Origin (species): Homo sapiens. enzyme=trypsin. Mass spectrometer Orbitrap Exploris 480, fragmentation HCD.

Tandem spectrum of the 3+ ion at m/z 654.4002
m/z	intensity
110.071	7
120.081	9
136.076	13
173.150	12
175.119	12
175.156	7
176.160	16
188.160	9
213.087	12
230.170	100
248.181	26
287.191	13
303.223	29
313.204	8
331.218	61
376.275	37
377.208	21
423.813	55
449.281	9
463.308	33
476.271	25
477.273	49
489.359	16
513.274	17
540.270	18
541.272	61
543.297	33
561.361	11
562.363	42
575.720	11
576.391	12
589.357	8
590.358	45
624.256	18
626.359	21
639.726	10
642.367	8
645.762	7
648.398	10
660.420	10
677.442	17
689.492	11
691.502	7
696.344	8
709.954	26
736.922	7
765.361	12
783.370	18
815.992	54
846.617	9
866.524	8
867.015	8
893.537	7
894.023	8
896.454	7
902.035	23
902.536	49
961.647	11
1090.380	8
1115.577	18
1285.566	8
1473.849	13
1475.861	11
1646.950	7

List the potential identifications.
(+229.16)-TPDVSSALDK(+229.16)LK(+229.16) (very high, 99%)

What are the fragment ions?
230.170 is cleaved tag | 303.223 is a1 | 331.218 is b1 | 376.275 is y1 | 423.813 is y3^2+ | 489.359 is y2 | 543.297 is b3 | 642.367 is b4 | 648.398 is precursor-H2O^3+ | 660.420 is y8^2+ | 709.954 is y9^2+ | 736.922 is b10^2+ | 815.992 is y11^2+ | 846.617 is y3 | 961.647 is y4 | 1115.577 is b9

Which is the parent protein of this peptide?
Apolipoprotein C-I (APOC1, P02654), residues 27 to 38.

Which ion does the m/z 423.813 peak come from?
m/z 423.813 = y3^2+; the last 3 residues (KLK), charge 2+.

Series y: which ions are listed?
y1, y2, y3, y4, y8, y9 and y11.